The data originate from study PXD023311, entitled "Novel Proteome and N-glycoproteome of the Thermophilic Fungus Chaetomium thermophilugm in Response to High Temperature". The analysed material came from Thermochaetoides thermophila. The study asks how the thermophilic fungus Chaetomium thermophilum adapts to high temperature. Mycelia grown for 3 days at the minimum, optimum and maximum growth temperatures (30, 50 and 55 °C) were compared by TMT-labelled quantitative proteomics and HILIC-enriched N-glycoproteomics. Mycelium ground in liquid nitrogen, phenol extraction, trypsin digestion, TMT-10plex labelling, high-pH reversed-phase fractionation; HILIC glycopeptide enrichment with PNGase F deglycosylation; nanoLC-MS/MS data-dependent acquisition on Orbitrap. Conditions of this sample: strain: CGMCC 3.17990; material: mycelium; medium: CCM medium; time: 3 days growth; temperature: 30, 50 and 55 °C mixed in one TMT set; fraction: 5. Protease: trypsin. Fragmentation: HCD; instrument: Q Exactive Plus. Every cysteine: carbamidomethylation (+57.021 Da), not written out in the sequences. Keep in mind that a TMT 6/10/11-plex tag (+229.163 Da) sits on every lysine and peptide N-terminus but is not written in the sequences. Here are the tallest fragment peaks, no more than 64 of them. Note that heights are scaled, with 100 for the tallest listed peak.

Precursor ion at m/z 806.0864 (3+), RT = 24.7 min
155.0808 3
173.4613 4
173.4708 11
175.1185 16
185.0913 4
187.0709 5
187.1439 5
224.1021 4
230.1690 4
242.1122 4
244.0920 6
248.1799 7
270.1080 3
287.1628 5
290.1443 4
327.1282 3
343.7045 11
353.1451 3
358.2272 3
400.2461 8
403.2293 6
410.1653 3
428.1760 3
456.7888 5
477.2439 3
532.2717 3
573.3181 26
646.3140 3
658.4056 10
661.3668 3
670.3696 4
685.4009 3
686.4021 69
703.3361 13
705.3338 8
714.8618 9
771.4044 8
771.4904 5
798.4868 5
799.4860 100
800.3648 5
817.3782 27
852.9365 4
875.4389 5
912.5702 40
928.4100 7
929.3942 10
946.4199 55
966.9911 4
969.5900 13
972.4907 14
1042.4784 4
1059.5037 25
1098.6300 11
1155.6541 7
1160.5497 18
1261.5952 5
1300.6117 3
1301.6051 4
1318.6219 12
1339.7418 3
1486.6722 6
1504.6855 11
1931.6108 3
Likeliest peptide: QTNLLIGEGTTIENGNELDR
Conf.: near certain
Modifications: only the fixed ones
Elemental formula: C98[13C]4H171N28[15N]O38
Matched intensity: 77%
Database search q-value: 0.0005
Identified fragments:
799.4860 → b5+
686.4021 → b4+
946.4199 → y8+
912.5702 → b6+
817.3782 → y7+
573.3181 → b3+
1059.5037 → y9+
1160.5497 → y10+
175.1185 → y1+
703.3361 → y6+
969.5900 → b7+
1318.6219 → y12+
1504.6855 → y14+
1098.6300 → b8+
658.4056 → a4+
929.3942 → y8-NH3+
1155.6541 → b9+
928.4100 → y8-H2O+
244.0920 → EN internal
403.2293 → y3+
1486.6722 → y14-H2O+
187.0709 → GE internal
1261.5952 → y11+
771.4904 → a5+
290.1443 → y2+
1301.6051 → y12-NH3+
230.1690 → tag ion
1042.4784 → y9-NH3+
532.2717 → y4+
1339.7418 → b11-H2O+
358.2272 → b1+
646.3140 → y5+
1300.6117 → y12-H2O+